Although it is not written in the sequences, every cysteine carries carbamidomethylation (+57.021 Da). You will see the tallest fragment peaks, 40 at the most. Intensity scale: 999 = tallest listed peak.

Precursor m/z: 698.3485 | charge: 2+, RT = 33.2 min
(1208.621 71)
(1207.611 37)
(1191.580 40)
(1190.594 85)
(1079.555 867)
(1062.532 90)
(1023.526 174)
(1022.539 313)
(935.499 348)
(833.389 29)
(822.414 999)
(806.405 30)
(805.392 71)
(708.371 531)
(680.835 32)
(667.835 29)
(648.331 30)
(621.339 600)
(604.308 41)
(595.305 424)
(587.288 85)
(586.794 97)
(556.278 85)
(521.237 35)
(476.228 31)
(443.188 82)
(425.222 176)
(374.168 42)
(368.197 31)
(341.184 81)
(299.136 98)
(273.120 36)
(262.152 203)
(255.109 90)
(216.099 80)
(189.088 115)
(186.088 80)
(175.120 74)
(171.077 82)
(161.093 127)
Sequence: TSQGSINSPVYSR [0.99]
Modifications: none
Formula: C58H94N18O22
Error: +2.5 ppm
Protein match: Actin-binding LIM protein 1 (ABLIM1, O14639)
Protein's organism: Homo sapiens
Neutral mass: 1394.682 Da
Stretches of unproven order: T1-S2, P9-Y11
Peak assignments: 822.414 (y7) | 1079.555 (y10) | 621.339 (y5) | 708.371 (y6) | 595.305 (y11-H2O^2+) | 935.499 (y8) | 1022.539 (y9) | 262.152 (y2) | 161.093 (a2) | 189.088 (b2) | 299.136 (b3-H2O) | 255.109 (internal-SQG-H2O) | 1062.532 (y10-NH3) | 1190.594 (y11-NH3) | 556.278 (b6-H2O) | 443.188 (b5-H2O) | 171.077 (b2-H2O) | 216.099 (internal-SQ) | 186.088 (internal-QG) | 175.120 (y1) | 805.392 (y7-NH3) | 374.168 (b4) | 604.308 (y11^2+) | 1207.611 (y11) | 273.120 (internal-SQG)

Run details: The sample was taken from Homo sapiens. Fragmentation = HCD.